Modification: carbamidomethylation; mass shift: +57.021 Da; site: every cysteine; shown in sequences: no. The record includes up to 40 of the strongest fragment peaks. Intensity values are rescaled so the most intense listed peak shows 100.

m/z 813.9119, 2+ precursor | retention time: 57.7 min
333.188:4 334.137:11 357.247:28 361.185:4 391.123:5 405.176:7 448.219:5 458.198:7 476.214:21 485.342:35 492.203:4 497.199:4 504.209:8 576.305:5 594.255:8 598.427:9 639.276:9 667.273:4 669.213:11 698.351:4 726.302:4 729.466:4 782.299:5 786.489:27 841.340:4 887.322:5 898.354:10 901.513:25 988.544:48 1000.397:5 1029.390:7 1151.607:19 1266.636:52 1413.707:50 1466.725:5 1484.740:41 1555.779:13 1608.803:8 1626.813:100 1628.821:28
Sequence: AAAFDYSDGMIKPLK - 99%
Chemical formula: C74H115N17O22S
Theoretical neutral mass: 1625.8123 Da
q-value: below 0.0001
What each peak is: 333.188 a4 | 334.137 int AFD | 357.247 y3 | 361.185 b4 | 405.176 int AAFD | 448.219 a5 | 458.198 b5-H2O | 476.214 b5 | 485.342 y4 | 497.199 int AFDY | 576.305 y10 2+ | 598.427 y5 | 639.276 b6 | 698.351 y12-H2O 2+ | 726.302 b7 | 729.466 y6 | 786.489 y7 | 841.340 b8 | 898.354 b9 | 901.513 y8 | 988.544 y9 | 1029.390 b10 | 1151.607 y10 | 1266.636 y11 | 1413.707 y12 | 1466.725 y13-H2O | 1484.740 y13 | 1555.779 y14 | 1626.813 precursor

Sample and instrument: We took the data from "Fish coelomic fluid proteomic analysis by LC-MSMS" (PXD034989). Protein cleavage by trypsin. Mass spectrometer used: timsTOF Pro.